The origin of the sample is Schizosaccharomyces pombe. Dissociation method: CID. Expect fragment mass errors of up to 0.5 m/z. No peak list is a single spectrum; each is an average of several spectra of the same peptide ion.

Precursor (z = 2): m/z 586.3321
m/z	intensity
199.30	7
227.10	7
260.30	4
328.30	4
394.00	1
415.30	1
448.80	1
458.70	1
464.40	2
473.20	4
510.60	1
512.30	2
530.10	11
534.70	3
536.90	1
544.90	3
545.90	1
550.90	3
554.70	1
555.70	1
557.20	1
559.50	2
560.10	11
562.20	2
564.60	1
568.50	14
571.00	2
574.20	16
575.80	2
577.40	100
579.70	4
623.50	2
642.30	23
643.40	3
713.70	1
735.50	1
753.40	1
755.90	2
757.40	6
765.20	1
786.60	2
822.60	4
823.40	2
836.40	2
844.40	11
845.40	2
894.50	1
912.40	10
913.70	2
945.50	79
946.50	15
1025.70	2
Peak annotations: {"577.40": "p-H2O++", "945.50": "y9+", "642.30": "y6+", "946.50": "y9+ M+1", "530.10": "b5+", "844.40": "y8+", "912.40": "b9+", "199.30": "a2+", "227.10": "b2+", "757.40": "y7+", "473.20": "y9++", "260.30": "y2+", "328.30": "b3+", "643.40": "y6+ M+1", "845.40": "y8+ M+1"}
Ranked matches:
1. LITSDPEGVLK	99%
PTMs: none
Monoisotopic mass: 1170.6496 Da
Matched intensity: 74%
Bond coverage: 5 of 10
Protein match: Protein dop1 (dop1, Q9C0Z4)
Protein positions: 1478-1488
Order not fixed by the main ion series: P6-V9, L10-K11